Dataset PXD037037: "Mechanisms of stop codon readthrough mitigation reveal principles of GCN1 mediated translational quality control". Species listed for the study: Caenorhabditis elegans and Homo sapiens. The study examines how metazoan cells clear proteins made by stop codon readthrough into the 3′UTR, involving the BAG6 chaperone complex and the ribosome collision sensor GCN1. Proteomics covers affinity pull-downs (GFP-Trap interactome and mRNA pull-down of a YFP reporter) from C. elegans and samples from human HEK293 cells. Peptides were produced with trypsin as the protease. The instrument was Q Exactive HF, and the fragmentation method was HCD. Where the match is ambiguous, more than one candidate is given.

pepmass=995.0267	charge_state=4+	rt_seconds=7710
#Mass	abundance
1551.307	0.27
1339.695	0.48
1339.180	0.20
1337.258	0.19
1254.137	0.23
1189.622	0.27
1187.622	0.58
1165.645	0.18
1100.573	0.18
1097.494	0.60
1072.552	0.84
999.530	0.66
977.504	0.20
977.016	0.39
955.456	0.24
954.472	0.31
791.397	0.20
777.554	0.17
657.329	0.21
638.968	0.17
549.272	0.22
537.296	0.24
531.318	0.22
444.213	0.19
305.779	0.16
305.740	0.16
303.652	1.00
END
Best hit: AGPHK[+58.0055]EIYPYVIQELRPTLNELGISTPEELGLDKV
Confidence: doubtful, 35%
Close rivals: none of these (leaning, 65%)
Observed mass: 3976.078 Da
Explained peaks: y5 531.318; b5 549.272; b11^2 657.329; b7 791.397; b8 954.472; b16^2 977.016; y9 999.530; y10 1100.573; y11 1187.622; b20^2 1189.622; b21^2 1254.137; b23^2 1339.180; y13-H2O 1339.695